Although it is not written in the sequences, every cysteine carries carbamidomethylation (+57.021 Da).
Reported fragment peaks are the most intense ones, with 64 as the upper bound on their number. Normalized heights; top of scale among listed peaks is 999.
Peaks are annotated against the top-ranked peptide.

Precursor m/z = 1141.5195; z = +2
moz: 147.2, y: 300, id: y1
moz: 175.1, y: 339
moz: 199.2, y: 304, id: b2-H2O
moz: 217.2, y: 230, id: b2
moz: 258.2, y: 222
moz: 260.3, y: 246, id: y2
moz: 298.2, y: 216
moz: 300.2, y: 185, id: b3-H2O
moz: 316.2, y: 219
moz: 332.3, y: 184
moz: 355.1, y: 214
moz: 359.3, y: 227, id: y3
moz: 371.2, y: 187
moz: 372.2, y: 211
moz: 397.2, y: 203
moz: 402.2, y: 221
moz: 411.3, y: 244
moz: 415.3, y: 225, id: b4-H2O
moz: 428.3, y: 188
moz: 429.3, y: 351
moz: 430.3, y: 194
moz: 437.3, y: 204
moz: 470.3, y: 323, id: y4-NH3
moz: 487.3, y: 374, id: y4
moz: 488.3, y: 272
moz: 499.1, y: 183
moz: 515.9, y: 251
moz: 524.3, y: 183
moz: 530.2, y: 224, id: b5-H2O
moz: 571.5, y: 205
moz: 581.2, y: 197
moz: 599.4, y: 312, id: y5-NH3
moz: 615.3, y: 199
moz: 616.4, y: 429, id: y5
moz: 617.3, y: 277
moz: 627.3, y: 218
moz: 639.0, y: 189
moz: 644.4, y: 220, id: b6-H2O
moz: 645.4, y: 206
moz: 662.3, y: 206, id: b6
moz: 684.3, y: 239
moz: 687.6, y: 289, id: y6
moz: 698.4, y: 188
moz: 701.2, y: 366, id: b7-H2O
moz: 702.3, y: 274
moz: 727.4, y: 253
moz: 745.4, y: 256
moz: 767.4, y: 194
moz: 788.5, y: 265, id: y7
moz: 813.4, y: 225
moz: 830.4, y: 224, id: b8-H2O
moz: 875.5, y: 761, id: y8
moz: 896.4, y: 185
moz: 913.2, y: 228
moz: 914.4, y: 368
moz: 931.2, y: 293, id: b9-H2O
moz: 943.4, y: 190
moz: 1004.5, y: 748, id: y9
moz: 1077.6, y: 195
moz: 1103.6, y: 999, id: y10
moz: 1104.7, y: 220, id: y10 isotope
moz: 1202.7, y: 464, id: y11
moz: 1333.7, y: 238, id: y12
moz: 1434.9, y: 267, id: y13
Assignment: ESTDDNGETMVVESTAEQVLK - very high
PTMs: none | Share of listed intensity explained: 51% | Bond coverage: 15 of 20 | Specificity: one end was not made by the enzyme | Residues the ladder does not order: E1-S2, T3-N6, G7-E8

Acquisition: Experimental condition: organism: Salmonella enterica serovar Typhimurium; material: cells; medium: M9CA medium with glucose. The protease used was trypsin. Instrument | Orbitrap Fusion Lumos. Fragment masses are of low resolution, good to about 0.5 m/z.